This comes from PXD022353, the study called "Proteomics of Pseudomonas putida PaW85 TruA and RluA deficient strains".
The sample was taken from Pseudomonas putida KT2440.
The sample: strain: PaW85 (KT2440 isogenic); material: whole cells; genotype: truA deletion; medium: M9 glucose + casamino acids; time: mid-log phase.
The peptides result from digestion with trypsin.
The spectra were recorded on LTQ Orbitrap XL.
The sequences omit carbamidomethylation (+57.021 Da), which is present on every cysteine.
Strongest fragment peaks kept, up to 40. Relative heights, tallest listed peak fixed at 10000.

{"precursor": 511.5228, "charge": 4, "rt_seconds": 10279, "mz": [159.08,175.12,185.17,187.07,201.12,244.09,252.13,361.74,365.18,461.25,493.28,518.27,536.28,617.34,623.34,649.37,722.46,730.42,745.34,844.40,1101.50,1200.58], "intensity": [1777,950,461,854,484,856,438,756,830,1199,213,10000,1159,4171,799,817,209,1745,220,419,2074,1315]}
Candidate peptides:
* DAGIDASKIDDVILVGGQTR	probable
Modified residues: none
Molecular formula: C86H147N25O32
Calculated mass: 2042.0644 Da
Mass error: -1.1 ppm
Cleavages seen: 9 of 19
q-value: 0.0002
Protein: Chaperone protein DnaK (dnaK, Q88DU2)
Protein positions: 326-345
Taxon: Pseudomonas putida
Precursor neutral mass: 2042.062 Da
Residues whose order the peaks leave open: D1-A2, I4-D11, G17-T19
Annotation:
m/z 159.08: a2
m/z 175.12: y1
m/z 187.07: b2
m/z 244.09: b3
m/z 461.25: y4
m/z 518.27: y5
m/z 617.34: y6
m/z 730.42: y7
m/z 1101.50: b11
m/z 1200.58: b12